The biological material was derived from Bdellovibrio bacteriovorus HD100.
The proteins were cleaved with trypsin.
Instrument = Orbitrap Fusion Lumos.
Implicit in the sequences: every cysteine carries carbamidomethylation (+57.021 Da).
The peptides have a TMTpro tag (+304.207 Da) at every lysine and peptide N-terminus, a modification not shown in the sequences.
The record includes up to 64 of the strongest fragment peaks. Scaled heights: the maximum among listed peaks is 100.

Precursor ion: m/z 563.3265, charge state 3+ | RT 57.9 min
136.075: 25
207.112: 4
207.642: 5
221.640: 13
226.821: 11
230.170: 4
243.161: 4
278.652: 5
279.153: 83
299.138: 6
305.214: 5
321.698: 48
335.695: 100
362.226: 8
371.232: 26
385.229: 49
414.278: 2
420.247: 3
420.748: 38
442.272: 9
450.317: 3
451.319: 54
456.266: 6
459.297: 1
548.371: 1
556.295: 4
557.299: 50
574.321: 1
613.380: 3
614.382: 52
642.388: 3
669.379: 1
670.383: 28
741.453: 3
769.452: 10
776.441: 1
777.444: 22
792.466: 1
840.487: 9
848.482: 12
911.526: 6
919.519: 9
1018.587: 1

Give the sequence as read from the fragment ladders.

At charge 3+, a precursor m/z of 563.3265 gives a neutral mass of 1686.958 Da.

y ladder from the C-terminus, baseline water + proton = 19.018:
y1 451.319: +432.301 = K(+304.21)
y2 614.382: +163.063 = Y
y3 777.444: +163.062 = Y
y4 848.482: +71.038 = A
y5 919.519: +71.037 = A
y6 1018.587: +99.068 = V
Between the last y ion and the whole peptide (MH+): 669.38 = a stretch that the mass alone does not identify

b series (read from the N-terminus; start 1.007, a proton):
b1 442.272: +441.265 = H with the terminal +304.21
b2 557.299: +115.027 = D
b3 670.383: +113.084 = L/I
b4 769.452: +99.069 = V
b5 840.487: +71.035 = A
b6 911.526: +71.039 = A
Last b ion to whole peptide (MH+, less water): 758.43 = a stretch that the mass alone does not identify

We match the spectrum to HDLVAAYYK, calculated mass 1686.959 Da. Caveat: nothing in these steps tells L from I.

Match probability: 99%
What each peak is:
b3++	335.695
b2++	279.153
y1+	451.319
y2+	614.382
b2+	557.299
b4++	385.229
b5++	420.748
b3+	670.383
Y immonium	136.075
y3+	777.444
b1++	221.640
y4+	848.482
b4+	769.452
b5+	840.487
y5+	919.519
b1+	442.272
b6+	911.526
b6++	456.266
cleaved tag	305.214
a3+	642.388
a4+	741.453
a1+	414.278
y6+	1018.587